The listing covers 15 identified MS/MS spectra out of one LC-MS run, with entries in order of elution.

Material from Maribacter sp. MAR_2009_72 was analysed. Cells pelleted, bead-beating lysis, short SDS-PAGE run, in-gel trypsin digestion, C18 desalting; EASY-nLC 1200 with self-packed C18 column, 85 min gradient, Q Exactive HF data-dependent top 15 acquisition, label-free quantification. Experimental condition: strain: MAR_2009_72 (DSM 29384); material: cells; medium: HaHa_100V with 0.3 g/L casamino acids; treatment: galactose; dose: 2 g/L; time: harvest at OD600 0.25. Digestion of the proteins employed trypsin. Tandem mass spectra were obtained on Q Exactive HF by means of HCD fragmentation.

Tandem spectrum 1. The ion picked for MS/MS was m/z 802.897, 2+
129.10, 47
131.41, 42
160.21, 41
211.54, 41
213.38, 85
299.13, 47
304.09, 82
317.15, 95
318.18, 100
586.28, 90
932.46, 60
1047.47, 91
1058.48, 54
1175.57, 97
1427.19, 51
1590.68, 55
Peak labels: 318.18 y3 +GNK, 1047.47 y10, 1175.57 y11 +K, 317.15 b3 +STQ, 129.10 y1-H2O, 299.13 b3-H2O
Match: STQIKDTDGNVQGNK, 90%
Share of listed intensity explained: 44%
Bond coverage: 4 of 14
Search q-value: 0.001
Stretches of unproven order: S1-Q3, D6-Q12, G13-K15

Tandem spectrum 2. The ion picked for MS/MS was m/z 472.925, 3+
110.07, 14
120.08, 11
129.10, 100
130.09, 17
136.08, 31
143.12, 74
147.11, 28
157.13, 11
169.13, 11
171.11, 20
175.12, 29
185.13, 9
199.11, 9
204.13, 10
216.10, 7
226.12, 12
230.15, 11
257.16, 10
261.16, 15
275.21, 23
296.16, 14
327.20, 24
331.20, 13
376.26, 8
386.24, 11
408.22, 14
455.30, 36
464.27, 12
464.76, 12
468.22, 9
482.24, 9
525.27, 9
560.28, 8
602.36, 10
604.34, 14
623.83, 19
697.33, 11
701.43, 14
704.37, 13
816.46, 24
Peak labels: 147.11 y1 +K, 261.16 y2 +N, 408.22 y3 +F, 604.34 y5 +PV, 623.83 y11²⁺, 171.11 b2 +GL, 129.10 y1-H2O, 130.09 y1-NH3, 143.12 a2, 120.08 Imm-F
Match: GLANNTKNPVFNK, 90%
Share of listed intensity explained: 43%
Bond coverage: 5 of 12
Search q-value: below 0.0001
Stretches of unproven order: G1-L2, A3-N8, P9-V10

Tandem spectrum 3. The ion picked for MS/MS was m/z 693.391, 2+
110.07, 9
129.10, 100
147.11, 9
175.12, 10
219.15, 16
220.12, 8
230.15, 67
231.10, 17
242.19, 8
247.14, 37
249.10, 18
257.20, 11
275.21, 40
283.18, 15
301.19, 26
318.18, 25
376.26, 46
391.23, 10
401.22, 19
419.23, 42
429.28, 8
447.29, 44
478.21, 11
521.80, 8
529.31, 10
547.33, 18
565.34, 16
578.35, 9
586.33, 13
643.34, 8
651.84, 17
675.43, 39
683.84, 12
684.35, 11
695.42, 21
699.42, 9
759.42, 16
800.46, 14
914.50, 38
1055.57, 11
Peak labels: 175.12 y1 +R, 699.42 y6, 914.50 y8 +NT, 521.80 y9²⁺ +K, 578.35 y10²⁺ +L, 231.10 b2 +TE, 586.33 b5 +LKN, 800.46 b7 +TL
Match: TELKNTLVTNPR, 90%
Share of listed intensity explained: 13%
Bond coverage: 7 of 11
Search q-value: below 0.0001
Stretches of unproven order: T1-E2, V8-P11

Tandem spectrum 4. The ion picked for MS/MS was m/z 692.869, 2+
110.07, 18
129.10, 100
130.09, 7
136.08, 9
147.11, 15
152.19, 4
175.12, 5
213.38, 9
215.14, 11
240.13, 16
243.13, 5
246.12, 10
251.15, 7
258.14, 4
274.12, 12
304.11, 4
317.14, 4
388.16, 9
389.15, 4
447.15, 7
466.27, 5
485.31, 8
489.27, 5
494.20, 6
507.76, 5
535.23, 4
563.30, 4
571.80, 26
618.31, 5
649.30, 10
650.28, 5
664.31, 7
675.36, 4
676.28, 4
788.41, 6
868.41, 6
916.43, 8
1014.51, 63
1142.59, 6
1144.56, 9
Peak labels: 147.11 y1 +K, 489.27 y4 +NID, 618.31 y5 +E, 788.41 y7 +AV, 1014.51 y9 +PE, 507.76 y9²⁺, 1142.59 y10 +K, 571.80 y10²⁺, 243.13 b2 +IE, 129.10 y1-H2O, 130.09 y1-NH3, 563.30 y10-NH3²⁺, 215.14 a2
Match: IEKPEAVENIDK, 99%
Share of listed intensity explained: 57%
Bond coverage: 6 of 11
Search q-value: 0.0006
Stretches of unproven order: I1-E2, P4-E5, A6-V7, N9-D11

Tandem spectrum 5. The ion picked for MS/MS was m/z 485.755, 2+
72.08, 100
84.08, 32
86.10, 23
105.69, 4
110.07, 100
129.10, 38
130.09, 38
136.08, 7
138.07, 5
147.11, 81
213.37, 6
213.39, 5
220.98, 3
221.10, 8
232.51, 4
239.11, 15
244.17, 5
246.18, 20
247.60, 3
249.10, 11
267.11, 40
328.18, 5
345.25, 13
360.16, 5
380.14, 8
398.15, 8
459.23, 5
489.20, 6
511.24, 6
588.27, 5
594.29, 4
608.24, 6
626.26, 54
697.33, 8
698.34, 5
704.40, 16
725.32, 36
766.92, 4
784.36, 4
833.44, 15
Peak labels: 147.11 y1 +K, 246.18 y2 +V, 345.25 y3 +V, 704.40 y6 +MLD, 833.44 y7 +E, 267.11 b2 +HE, 398.15 b3 +M, 511.24 b4 +L, 626.26 b5 +D, 725.32 b6 +V, 129.10 y1-H2O, 130.09 y1-NH3, 249.10 b2-H2O, 380.14 b3-H2O, 608.24 b5-H2O, 239.11 a2, 697.33 a6, 328.18 int LDV, 360.16 int MLD, 459.23 int MLDV, 489.20 int EMLD, 72.08 Imm-V, 84.08 Imm-K-NH3, 86.10 Imm-L/I, 110.07 Imm-H
Match: HEMLDVVK, 99%
Share of listed intensity explained: 91%
Bond coverage: 7 of 7
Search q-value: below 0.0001
Stretches of unproven order: none

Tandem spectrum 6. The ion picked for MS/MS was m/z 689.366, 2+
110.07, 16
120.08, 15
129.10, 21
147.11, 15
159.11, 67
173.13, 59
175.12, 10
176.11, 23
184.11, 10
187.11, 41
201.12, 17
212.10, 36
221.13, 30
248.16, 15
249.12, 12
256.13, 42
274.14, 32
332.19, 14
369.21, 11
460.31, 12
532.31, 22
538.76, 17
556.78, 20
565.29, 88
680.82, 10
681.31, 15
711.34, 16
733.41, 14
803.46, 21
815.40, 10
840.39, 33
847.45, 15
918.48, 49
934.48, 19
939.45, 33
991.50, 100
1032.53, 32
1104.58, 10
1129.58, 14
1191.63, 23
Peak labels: 147.11 y1 +K, 248.16 y2 +T, 460.31 y4 +VI, 733.41 y7 +TGD, 847.45 y8 +N, 934.48 y9 +S, 991.50 y10 +G, 1104.58 y11 +I, 1191.63 y12 +S, 187.11 b2 +SV, 274.14 b3 +S, 129.10 y1-H2O, 256.13 b3-H2O, 369.21 b4-H2O, 159.11 a2
Match: SVSIGSNTGDVITK, 99%
Share of listed intensity explained: 41%
Bond coverage: 9 of 13
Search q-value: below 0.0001
Stretches of unproven order: S1-V2, T8-D10, V11-I12

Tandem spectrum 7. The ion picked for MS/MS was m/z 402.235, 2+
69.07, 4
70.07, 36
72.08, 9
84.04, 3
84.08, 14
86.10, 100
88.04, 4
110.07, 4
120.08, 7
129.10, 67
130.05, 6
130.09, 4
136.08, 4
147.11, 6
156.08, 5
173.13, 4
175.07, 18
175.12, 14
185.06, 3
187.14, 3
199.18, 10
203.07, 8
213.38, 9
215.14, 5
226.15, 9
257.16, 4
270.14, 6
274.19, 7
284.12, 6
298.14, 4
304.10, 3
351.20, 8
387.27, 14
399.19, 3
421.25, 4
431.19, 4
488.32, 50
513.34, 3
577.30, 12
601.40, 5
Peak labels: 175.12 y1 +R, 274.19 y2 +V, 387.27 y3 +L, 488.32 y4 +T, 601.40 y5 +I, 203.07 b2 +DS, 257.16 y2-NH3, 185.06 b2-H2O, 298.14 b3-H2O, 399.19 b4-H2O, 88.04 a1, 175.07 a2, 187.14 int IT-CO, 215.14 int IT, 72.08 Imm-V, 86.10 Imm-L/I
Match: DSITLVR, 98%
Share of listed intensity explained: 51%
Bond coverage: 5 of 6
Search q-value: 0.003
Stretches of unproven order: D1-S2

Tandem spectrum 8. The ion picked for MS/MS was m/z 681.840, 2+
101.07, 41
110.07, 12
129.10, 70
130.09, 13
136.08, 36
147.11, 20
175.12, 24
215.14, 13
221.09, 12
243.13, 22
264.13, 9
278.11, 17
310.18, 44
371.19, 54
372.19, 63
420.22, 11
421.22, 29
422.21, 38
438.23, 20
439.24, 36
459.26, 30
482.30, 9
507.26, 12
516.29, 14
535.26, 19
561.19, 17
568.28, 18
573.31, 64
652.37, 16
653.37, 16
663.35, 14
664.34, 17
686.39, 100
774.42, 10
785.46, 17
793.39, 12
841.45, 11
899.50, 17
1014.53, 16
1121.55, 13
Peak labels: 175.12 y1 +R, 516.29 y5, 573.31 y6 +G, 686.39 y7 +L, 785.46 y8 +V, 899.50 y9 +N, 1014.53 y10 +D, 221.09 b2 +YG, 278.11 b3 +G, 561.19 b6-NH3, 136.08 Imm-Y
Match: YGGADNVLGGANVR, 99%
Share of listed intensity explained: 32%
Bond coverage: 9 of 13
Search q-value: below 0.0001
Stretches of unproven order: Y1-G2, G10-V13

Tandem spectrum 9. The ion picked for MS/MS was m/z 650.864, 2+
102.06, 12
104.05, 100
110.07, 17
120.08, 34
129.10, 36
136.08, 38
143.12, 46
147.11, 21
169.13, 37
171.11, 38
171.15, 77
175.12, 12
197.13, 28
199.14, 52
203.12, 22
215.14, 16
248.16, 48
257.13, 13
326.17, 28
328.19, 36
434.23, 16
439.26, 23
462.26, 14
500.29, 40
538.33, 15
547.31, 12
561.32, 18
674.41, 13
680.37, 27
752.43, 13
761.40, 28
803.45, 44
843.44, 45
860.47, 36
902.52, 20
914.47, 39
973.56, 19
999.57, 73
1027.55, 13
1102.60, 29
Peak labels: 147.11 y1 +K, 248.16 y2 +T, 462.26 y4 +VD, 561.32 y5 +V, 674.41 y6 +I, 803.45 y7 +E, 902.52 y8 +V, 999.57 y9 +P, 500.29 y9²⁺, 171.11 b2 +GI, 129.10 y1-H2O, 143.12 a2, 326.17 int PVE, 538.33 int PVEIV, 102.06 Imm-E, 104.05 Imm-M
Match: GIMPVEIVVDTK, 99%
Share of listed intensity explained: 45%
Bond coverage: 9 of 11
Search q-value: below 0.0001
Stretches of unproven order: G1-I2, V9-D10

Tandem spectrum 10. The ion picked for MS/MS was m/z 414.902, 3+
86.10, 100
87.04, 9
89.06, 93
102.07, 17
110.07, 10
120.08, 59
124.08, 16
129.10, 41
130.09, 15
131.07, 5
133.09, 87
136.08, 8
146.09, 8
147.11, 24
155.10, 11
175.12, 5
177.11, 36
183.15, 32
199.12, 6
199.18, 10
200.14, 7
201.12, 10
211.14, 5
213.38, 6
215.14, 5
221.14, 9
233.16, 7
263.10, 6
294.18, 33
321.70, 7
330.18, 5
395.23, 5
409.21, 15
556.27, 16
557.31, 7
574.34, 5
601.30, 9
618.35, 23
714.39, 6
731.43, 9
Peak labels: 147.11 y1 +K, 294.18 y2 +F, 409.21 y3 +D, 200.14 b2 +AK, 574.34 b5 +IFN, 129.10 y1-H2O, 130.09 y1-NH3, 557.31 b5-NH3, 86.10 Imm-L/I, 120.08 Imm-F
Match: AKIFNLFDFK, 99%
Share of listed intensity explained: 39%
Bond coverage: 5 of 9
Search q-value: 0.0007
Stretches of unproven order: A1-K2, I3-N5, L6-F7

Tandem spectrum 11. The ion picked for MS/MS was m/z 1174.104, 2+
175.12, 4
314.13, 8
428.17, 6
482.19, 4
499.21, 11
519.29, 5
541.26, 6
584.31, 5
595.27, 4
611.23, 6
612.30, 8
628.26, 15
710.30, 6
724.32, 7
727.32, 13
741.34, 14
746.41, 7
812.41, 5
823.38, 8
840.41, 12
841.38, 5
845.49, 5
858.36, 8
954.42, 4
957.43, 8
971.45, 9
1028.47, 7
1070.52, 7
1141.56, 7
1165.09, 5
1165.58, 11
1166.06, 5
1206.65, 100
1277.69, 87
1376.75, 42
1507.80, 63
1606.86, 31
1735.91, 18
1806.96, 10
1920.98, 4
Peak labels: 175.12 y1 +R, 519.29 y5, 746.41 y7 +NL, 845.49 y8 +V, 1206.65 y11 +PTY, 1277.69 y12 +A, 1376.75 y13 +V, 1507.80 y14 +M, 1606.86 y15 +V, 1735.91 y16 +E, 1806.96 y17 +A, 1920.98 y18 +N, 541.26 b5, 612.30 b6 +A, 741.34 b7 +E, 840.41 b8 +V, 971.45 b9 +M, 1070.52 b10 +V, 1141.56 b11 +A, 595.27 b6-NH3, 724.32 b7-NH3, 823.38 b8-NH3, 954.42 b9-NH3, 584.31 a6, 812.41 a8, 1165.09 prec-H2O²⁺, 314.13 int PDT, 499.21 int PDTNA, 628.26 int PDTNAE
Match: LPDTNAEVMVAPTYVNLSSAVR, 99%
Share of listed intensity explained: 87%
Bond coverage: 12 of 21
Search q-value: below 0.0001
Stretches of unproven order: L1-T4, P12-Y14, N16-L17, S18-V21

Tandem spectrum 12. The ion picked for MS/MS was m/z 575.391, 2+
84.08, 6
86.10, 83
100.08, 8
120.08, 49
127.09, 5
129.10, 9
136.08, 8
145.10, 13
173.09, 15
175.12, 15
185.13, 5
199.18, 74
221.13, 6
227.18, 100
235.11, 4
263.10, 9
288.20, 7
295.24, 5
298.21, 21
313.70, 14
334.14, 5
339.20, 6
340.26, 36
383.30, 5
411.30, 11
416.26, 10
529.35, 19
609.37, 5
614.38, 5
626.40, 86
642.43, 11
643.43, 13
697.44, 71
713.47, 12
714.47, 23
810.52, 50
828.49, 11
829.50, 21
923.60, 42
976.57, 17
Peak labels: 175.12 y1 +R, 288.20 y2 +I, 416.26 y3 +Q, 529.35 y4 +I, 626.40 y5 +P, 313.70 y5²⁺, 697.44 y6 +A, 810.52 y7 +L, 923.60 y8 +L, 227.18 b2 +LL, 340.26 b3 +L, 609.37 y5-NH3, 199.18 a2, 185.13 int LA, 298.21 int LLA, 339.20 int PIQ, 411.30 int LLLA, 86.10 Imm-L/I
Match: LLLLAPIQIR, 99%
Share of listed intensity explained: 72%
Bond coverage: 8 of 9
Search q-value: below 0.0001
Stretches of unproven order: none

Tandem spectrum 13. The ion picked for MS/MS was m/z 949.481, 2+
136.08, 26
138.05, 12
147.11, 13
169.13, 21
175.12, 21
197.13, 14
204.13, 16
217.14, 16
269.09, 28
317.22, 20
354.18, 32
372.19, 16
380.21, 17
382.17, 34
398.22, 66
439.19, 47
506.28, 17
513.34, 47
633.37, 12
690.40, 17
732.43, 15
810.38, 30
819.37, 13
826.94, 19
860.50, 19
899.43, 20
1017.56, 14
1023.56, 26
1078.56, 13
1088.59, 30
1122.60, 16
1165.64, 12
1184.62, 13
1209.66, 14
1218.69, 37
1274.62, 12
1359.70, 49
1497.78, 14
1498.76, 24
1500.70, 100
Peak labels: 147.11 y1 +K, 204.13 y2 +G, 317.22 y3 +L, 513.34 y5 +PV, 1218.69 y11, 136.08 Imm-Y
Match: LSYDNSPYGQFLPVLGK, 90%
Share of listed intensity explained: 16%
Bond coverage: 5 of 16
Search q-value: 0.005
Stretches of unproven order: L1-S6, P7-L12, P13-V14

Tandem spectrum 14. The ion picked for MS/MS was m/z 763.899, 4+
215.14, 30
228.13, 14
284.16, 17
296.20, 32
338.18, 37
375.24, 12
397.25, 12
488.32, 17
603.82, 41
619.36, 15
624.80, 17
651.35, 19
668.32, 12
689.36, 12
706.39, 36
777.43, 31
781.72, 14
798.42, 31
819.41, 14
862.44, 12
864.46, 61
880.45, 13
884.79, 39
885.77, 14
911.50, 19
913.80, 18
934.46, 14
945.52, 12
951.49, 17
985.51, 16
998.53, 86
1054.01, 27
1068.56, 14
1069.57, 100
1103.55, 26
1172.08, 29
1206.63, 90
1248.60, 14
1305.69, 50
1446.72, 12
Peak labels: 338.18 y2 +YR, 651.35 y5 +ALE, 798.42 y6 +F, 911.50 y7 +L, 998.53 y8 +S, 1069.57 y9 +A, 1206.63 y10 +H, 603.82 y10²⁺, 1305.69 y11 +V, 1054.01 y19²⁺, 1103.55 y20²⁺ +V, 1172.08 y21²⁺ +H, 781.72 y21³⁺, 819.41 y22³⁺ +L, 884.79 y24³⁺ +PV, 913.80 y25³⁺ +S, 951.49 y26³⁺ +L, 689.36 b13²⁺, 296.20 b3-H2O, 215.14 int TL, 284.16 int SPV, 397.25 int LSPV
Match: VTLSPVLHVNSDDAEAVVHASLFALEYR, 99%
Share of listed intensity explained: 69%
Bond coverage: 16 of 27
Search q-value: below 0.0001
Stretches of unproven order: V1-T2, P5-V6, N10-D13, A14-V17, A24-E26, Y27-R28

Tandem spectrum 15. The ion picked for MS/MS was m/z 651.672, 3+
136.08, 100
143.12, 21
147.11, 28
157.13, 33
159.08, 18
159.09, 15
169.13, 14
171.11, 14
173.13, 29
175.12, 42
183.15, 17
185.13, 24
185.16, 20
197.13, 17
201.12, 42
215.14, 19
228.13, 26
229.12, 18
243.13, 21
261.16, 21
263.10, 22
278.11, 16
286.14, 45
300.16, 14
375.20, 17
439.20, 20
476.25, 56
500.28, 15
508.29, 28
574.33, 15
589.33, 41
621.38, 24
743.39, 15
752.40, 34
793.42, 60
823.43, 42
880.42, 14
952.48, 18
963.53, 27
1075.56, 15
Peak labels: 147.11 y1 +K, 261.16 y2 +N, 375.20 y3 +N, 476.25 y4 +T, 589.33 y5 +I, 752.40 y6 +Y, 823.43 y7 +A, 952.48 y8 +E, 286.14 b3 +GDI, 136.08 Imm-Y
Match: GDIVQIFDIEAYITNNK, 99%
Share of listed intensity explained: 37%
Bond coverage: 9 of 16
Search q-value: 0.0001
Stretches of unproven order: G1-I3, V4-I9